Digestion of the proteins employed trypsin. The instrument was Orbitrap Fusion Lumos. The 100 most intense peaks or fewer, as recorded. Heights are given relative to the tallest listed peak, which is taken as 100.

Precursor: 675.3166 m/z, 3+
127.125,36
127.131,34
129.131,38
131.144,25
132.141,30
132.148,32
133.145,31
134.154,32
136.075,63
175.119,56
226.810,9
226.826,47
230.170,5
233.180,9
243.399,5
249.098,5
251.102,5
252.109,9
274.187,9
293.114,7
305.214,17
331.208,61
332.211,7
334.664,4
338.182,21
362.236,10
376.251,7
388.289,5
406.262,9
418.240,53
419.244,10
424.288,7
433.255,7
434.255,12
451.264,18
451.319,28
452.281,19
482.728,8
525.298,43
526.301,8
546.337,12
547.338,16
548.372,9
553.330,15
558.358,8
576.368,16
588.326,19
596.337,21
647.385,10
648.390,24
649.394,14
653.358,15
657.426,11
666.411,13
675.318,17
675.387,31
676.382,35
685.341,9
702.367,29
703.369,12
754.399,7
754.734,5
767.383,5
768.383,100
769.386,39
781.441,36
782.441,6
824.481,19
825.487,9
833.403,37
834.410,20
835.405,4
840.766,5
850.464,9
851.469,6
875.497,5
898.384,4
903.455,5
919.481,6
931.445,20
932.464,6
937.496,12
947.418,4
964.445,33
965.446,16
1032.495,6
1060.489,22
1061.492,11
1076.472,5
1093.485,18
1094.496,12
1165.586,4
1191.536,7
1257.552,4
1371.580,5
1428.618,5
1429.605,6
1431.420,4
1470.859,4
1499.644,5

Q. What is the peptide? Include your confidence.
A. {"(+304.21)-GYAGDYEMMNHLYR": 0.99}

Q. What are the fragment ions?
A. 175.12 is y1 +R; 338.18 is y2 +Y; 451.26 is y3 +L; 588.33 is y4 +H; 702.37 is y5 +N; 833.40 is y6 +M; 964.45 is y7 +M; 482.73 is y7(2+); 1093.49 is y8 +E; 1371.58 is y10 +DY; 1428.62 is y11 +G; 1499.64 is y12 +A; 362.24 is b1 +(+304.21)-G; 525.30 is b2 +Y; 596.34 is b3 +A; 653.36 is b4 +G; 768.38 is b5 +D; 931.45 is b6 +Y; 1060.49 is b7 +E; 1191.54 is b8 +M; 433.26 is y3-H2O; 685.34 is y5-NH3; 947.42 is y7-NH3; 1076.47 is y8-NH3; 903.46 is a6; 1032.50 is a7; 675.32 is parent(3+); 252.11 is internal NH; 293.11 is internal YE; 136.08 is Y immonium; 305.21 is intact tag; 127.13 is reporter; 127.13 is reporter; 129.13 is reporter; 131.14 is reporter; 132.14 is reporter; 132.15 is reporter; 133.15 is reporter; 134.15 is reporter; 526.30 is b2 iso1; 703.37 is y5 iso1; 769.39 is b5 iso1; 834.41 is y6 iso1; 965.45 is y7 iso1; 1061.49 is b7 iso1; 1094.50 is y8 iso1

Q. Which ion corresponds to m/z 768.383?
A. m/z 768.383 = b5; the first 5 residues (GYAGD), charge 1+.

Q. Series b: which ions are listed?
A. b1, b2, b3, b4, b5, b6, b7 and b8.

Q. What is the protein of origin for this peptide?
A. Regulatory protein (phcB, Q6MIS7), residues 252 to 265.